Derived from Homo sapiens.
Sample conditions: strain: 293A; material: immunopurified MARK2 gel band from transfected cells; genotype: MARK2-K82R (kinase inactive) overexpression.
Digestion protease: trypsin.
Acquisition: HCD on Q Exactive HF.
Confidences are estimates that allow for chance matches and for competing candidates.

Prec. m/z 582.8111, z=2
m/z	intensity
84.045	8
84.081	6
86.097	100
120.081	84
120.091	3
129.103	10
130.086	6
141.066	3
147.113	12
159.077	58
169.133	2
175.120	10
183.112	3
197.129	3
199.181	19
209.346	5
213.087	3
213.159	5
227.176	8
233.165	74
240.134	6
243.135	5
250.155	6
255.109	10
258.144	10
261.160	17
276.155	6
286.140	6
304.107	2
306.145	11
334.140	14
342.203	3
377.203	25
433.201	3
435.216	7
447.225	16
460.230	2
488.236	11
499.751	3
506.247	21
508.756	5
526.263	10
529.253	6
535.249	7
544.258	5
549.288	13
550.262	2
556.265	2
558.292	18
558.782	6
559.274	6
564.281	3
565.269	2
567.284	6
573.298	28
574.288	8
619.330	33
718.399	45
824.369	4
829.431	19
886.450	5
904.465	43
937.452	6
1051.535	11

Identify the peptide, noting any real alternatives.
LFE[+57.0215]VIETEK - 90%

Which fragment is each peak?
y1 (147.113); y2 (276.155); y3 (377.203); y4 (506.247); y5 (619.330); y6 (718.399); y7 (904.465); y8 (1051.535); b2 (261.160); b3 (447.225); y1-H2O (129.103); y1-NH3 (130.086); y2-H2O (258.144); y4-H2O (488.236); y7-H2O (886.450); a2 (233.165); VI internal (213.159); IE internal (243.135); E[+57.0215]V internal (286.140); FE[+57.0215]-CO internal (306.145); FE[+57.0215] internal (334.140); VIE internal (342.203); immonium E-H2O (84.045); immonium K-NH3 (84.081); immonium L/I (86.097); immonium F (120.081)

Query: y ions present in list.
y1, y2, y3, y4, y5, y6, y7 and y8.

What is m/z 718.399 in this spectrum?
m/z 718.399, ion y6, the last 6 residues (VIETEK), charge 1+.

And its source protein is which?
Serine/threonine-protein kinase MARK1 (MARK1, Q9P0L2), residues 122 to 130; it is shared, with other genes numbering 3.